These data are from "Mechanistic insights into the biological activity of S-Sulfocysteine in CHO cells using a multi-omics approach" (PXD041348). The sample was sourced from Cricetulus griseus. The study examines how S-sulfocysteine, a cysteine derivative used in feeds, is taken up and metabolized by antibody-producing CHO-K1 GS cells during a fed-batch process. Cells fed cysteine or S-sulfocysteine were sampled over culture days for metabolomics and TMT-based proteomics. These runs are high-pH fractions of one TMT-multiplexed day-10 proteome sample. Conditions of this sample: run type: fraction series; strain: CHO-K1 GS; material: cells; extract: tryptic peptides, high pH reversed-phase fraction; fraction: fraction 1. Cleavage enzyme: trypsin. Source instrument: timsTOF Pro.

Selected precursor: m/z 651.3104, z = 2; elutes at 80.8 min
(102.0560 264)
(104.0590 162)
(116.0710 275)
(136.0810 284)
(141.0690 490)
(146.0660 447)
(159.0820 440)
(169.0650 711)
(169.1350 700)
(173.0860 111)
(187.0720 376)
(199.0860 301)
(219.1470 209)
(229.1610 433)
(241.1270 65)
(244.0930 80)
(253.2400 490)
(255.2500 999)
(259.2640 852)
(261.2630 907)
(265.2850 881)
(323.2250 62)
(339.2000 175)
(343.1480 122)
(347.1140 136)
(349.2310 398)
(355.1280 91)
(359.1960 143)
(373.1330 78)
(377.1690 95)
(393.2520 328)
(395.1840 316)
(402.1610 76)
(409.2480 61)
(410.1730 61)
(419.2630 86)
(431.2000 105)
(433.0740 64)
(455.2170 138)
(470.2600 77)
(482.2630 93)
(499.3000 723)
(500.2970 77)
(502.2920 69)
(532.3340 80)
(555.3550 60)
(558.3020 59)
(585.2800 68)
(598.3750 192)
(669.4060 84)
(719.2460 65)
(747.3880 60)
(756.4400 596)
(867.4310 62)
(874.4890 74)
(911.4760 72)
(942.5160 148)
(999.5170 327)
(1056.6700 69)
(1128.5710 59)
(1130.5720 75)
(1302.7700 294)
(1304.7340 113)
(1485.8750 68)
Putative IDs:
1. (ac)-MEGGESAVPVAGR	99%
Modifications: acetylation on the N-terminus | Monoisotopic mass: 1300.6082 Da | Error: -1.5 ppm | Intensity explained: 18% | Cleavages seen: 7 of 12 | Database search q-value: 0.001 | Protein match: Conserved oligomeric Golgi complex subunit 5 (Cog5, A0A8C2QH74) | Precursor neutral mass: 1300.606 Da
Assigned peaks: 499.3000: y5 | 756.4400: y8 | 146.0660: a1 | 999.5170: y11 | 102.0560: imm E | 598.3750: y6 | 942.5160: y10 | 669.4060: y7 | 1128.5710: y12